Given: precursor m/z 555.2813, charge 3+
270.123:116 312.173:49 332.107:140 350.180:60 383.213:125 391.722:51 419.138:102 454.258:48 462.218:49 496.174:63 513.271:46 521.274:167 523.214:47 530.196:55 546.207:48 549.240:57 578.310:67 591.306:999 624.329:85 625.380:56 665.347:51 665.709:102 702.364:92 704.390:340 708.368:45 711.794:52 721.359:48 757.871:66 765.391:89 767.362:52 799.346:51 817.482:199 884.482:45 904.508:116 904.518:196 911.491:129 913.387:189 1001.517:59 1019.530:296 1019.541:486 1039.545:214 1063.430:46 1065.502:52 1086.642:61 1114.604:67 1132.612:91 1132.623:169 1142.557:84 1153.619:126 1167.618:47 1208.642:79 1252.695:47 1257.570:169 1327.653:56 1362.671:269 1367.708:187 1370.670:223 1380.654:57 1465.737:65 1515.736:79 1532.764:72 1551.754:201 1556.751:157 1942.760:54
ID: LSTDDLN(+0.98)SLIAHAHR
Posterior probability: 98%
Runners-up: none found
Precursor error: -6.3 ppm; Matched intensity: 43%; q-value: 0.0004; Protein match: MICOS complex subunit Mic60 (Immt, Q8CAQ8); Protein positions: 395-409; Protein's organism: Mus musculus
Explained peaks: y(5) (591.306), y(9) (1019.541), y(6) (704.390), y(12) (1362.671), y(7) (817.482), y(10) (1132.623), int TDD (332.107), y(3) (383.213), y(8) (904.508), int STDD (419.138), y(11)++ (624.329), y(14)-H2O (1532.764), y(10)-H2O (1114.604), y(9)-H2O (1001.517), y(14)-NH3++ (767.362), y(2) (312.173)

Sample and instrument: Source species: Mus musculus. The sample: material: sperm from caudal epididymis; time: 8 weeks old; multiplexed genotypes: Tmem232 knockout and wild type. Enzyme: trypsin. Spectra were acquired on timsTOF Pro. Peaks come from MaxQuant's processed lists, in which most multiply charged fragments are given as 1+.